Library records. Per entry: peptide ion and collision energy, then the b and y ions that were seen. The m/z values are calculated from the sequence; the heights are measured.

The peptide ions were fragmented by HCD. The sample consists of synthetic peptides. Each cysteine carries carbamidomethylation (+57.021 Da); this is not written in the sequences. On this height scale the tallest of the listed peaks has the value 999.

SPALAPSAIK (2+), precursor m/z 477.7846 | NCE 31
<peaks>
147.113 : 235 y1
185.092 : 628 b2
256.129 : 985 b3
258.163 : 10 y5++
260.197 : 145 y2
331.234 : 73 y3
369.213 : 380 b4
418.266 : 54 y4
434.269 : 474 y9++
440.250 : 316 b5
515.319 : 999 y5
537.303 : 11 b6
586.356 : 925 y6
695.372 : 45 b8
699.440 : 535 y7
770.477 : 740 y8
867.530 : 18 y9
</peaks>

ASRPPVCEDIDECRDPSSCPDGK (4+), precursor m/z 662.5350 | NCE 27
<peaks>
147.113 : 14 y1
159.076 : 39 b2
204.134 : 142 y2
206.619 : 21 b4++
255.145 : 180 b5++
304.679 : 90 b6++
315.178 : 221 b3
332.142 : 8 y6++
384.695 : 239 b7++
412.230 : 51 b4
416.214 : 135 y4
424.184 : 35 y8++
449.216 : 129 b8++
506.729 : 237 b9++
545.896 : 31 y14+++
559.748 : 16 y10++
563.271 : 147 b10++
576.245 : 40 y5
600.926 : 5 b15+++
608.352 : 598 b6
620.785 : 30 b11++
639.764 : 153 y11++
680.596 : 154 y17+++
685.306 : 21 b12++
704.285 : 233 y12++
745.970 : 16 y19+++
750.309 : 26 y7
761.798 : 999 y13++
768.382 : 119 b7
778.321 : 86 y20+++
818.341 : 360 y14++
830.354 : 80 y21+++
847.361 : 160 y8
859.365 : 97 y22+++
875.854 : 494 y15++
897.425 : 56 b8
900.886 : 45 b15++
940.375 : 391 y16++
962.388 : 10 y9
992.928 : 14 b17++
1012.452 : 248 b9
1020.391 : 257 y17++
1069.925 : 9 y18++
1125.536 : 15 b10
</peaks>

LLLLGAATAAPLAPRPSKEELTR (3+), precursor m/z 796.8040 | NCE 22
<peaks>
227.175 : 192 b2
340.259 : 393 b3
453.344 : 178 b4
510.365 : 67 b5
581.402 : 157 b6
606.838 : 47 y10++
652.439 : 142 b7
747.425 : 300 y13++
753.487 : 90 b8
782.944 : 426 y14++
818.462 : 377 y15++
824.524 : 55 b9
868.986 : 585 y16++
895.561 : 37 b10
904.505 : 514 y17++
940.023 : 316 y18++
968.534 : 999 y19++
1025.076 : 318 y20++
1081.618 : 120 y21++
</peaks>

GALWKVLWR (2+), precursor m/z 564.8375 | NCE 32
<peaks>
129.066 : 37 b2
175.119 : 146 y1
242.150 : 248 b3
351.227 : 60 y5++
361.198 : 131 y2
428.229 : 134 b4
444.266 : 366 y6++
474.282 : 290 y3
500.808 : 248 y7++
536.327 : 80 y8++
556.324 : 43 b5
573.351 : 794 y4
655.393 : 79 b6
701.446 : 999 y5
768.477 : 38 b7
887.525 : 618 y6
954.556 : 18 b8
1000.609 : 82 y7
</peaks>

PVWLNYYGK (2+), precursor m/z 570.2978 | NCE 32
<peaks>
147.113 : 183 y1
197.128 : 482 b2
204.134 : 132 y2
367.198 : 127 y3
383.208 : 132 b3
472.237 : 23 y7++
496.292 : 65 b4
521.771 : 23 y8++
530.261 : 94 y4
610.335 : 26 b5
644.304 : 223 y5
757.388 : 280 y6
773.398 : 33 b6
943.467 : 999 y7
1042.536 : 142 y8
</peaks>

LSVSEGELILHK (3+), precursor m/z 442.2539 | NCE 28
<peaks>
147.113 : 101 y1
201.123 : 342 b2
255.674 : 29 y4++
284.172 : 208 y2
300.192 : 4 b3
312.216 : 61 y5++
376.737 : 7 y6++
387.224 : 15 b4
397.256 : 263 y3
405.248 : 92 y7++
469.769 : 113 y8++
510.340 : 228 y4
513.285 : 999 y9++
562.819 : 710 y10++
573.288 : 11 b6
589.824 : 5 b11++
606.335 : 833 y11++
623.424 : 190 y5
702.330 : 36 b7
752.466 : 60 y6
809.488 : 342 y7
815.415 : 13 b8
928.499 : 6 b9
938.531 : 146 y8
1025.563 : 417 y9
</peaks>

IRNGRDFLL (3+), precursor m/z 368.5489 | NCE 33
<peaks>
132.102 : 138 y1
270.192 : 10 b2
299.183 : 39 b5++
356.696 : 999 b6++
384.235 : 4 b3
430.230 : 150 b7++
441.257 : 7 b4
486.772 : 20 b8++
712.385 : 5 b6
859.453 : 18 b7
</peaks>